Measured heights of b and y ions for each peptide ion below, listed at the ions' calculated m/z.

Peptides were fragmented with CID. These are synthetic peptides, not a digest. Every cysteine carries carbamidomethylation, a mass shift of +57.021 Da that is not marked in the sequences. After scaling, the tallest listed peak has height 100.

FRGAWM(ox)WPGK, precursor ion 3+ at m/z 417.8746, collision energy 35
147.113=2% (y1)
151.097=1% (y3^2+)
181.103=1% (b3^2+)
204.134=5% (y2)
216.621=1% (b4^2+)
244.137=5% (y4^2+)
301.187=48% (y3)
304.177=2% (b2)
309.661=29% (b5^2+)
317.655=15% (y5^2+)
361.198=1% (b3)
383.179=88% (b6^2+)
410.694=11% (y6^2+)
432.235=19% (b4)
446.213=1% (y7^2+)
474.723=3% (y8^2+)
476.218=27% (b7^2+)
487.266=100% (y4)
524.745=4% (b8^2+)
552.774=2% (y9^2+)
553.255=9% (b9^2+)
618.315=21% (b5)
634.302=21% (y5)
765.350=14% (b6)
820.381=1% (y6)
951.429=1% (b7)

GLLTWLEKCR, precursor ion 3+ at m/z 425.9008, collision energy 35
168.078=1% (y2^2+)
171.113=53% (b2)
175.119=1% (y1)
232.126=1% (y3^2+)
284.197=15% (b3)
296.647=2% (y4^2+)
335.150=2% (y2)
353.189=2% (y5^2+)
385.245=4% (b4)
446.229=10% (y6^2+)
463.245=1% (y3)
471.276=1% (b8^2+)
496.753=100% (y7^2+)
551.292=1% (b9^2+)
571.324=1% (b5)
592.287=1% (y4)
609.837=1% (y9^2+)
684.408=1% (b6)
705.371=1% (y5)
813.451=1% (b7)
891.451=1% (y6)

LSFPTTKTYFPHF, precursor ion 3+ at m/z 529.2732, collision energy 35
152.076=1% (y2^2+)
166.086=1% (y1)
200.603=1% (y3^2+)
201.123=7% (b2)
274.137=1% (y4^2+)
303.145=2% (y2)
348.192=1% (b3)
355.668=1% (y5^2+)
388.221=1% (b7^2+)
400.198=3% (y3)
406.192=1% (y6^2+)
438.745=1% (b8^2+)
445.245=1% (b4)
470.240=1% (y7^2+)
520.277=1% (b9^2+)
520.764=1% (y8^2+)
546.292=1% (b5)
547.266=5% (y4)
571.287=4% (y9^2+)
593.811=1% (b10^2+)
619.814=100% (y10^2+)
642.337=1% (b11^2+)
647.340=1% (b6)
693.348=64% (y11^2+)
710.330=4% (y5)
710.867=4% (b12^2+)
736.864=27% (y12^2+)
775.435=1% (b7)
811.377=2% (y6)
876.483=1% (b8)
939.472=1% (y7)
1039.546=1% (b9)
1040.520=1% (y8)
1141.568=1% (y9)
1186.614=1% (b10)
1238.620=1% (y10)
1283.667=1% (b11)